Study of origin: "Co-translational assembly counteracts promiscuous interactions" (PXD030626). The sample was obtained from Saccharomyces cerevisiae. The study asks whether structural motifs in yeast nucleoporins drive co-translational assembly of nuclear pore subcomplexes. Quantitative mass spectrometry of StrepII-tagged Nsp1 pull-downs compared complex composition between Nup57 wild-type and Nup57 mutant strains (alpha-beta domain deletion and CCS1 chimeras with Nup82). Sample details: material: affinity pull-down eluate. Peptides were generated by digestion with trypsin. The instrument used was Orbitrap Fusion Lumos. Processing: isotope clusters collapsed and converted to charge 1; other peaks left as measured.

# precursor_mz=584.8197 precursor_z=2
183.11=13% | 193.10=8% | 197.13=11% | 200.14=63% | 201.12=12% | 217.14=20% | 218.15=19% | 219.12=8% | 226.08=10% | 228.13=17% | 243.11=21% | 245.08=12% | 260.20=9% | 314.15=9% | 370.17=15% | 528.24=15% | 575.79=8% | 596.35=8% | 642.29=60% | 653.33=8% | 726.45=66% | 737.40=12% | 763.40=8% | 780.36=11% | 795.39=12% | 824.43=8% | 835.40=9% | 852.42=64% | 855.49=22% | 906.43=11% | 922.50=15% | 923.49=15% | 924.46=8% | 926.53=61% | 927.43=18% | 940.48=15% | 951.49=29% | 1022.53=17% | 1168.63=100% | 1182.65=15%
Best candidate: NQAEPLEVIR (prob. 90%)
PTMs: none
Molecular formula: C50H85N15O17
Calculated monoisotopic mass: 1167.6248 Da
Mass error: +0.1 ppm
Bond coverage: 4 of 9
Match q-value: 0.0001
Source protein: NAD(+) kinase (UTR1, P21373)
Residues: 473-482
Taxon: Saccharomyces cerevisiae
Matched peaks:
* 726.45 = y6
* 855.49 = y7
* 926.53 = y8
* 243.11 = b2
* 314.15 = b3
* 653.33 = b6
* 226.08 = b2-NH3
* 1168.63 = p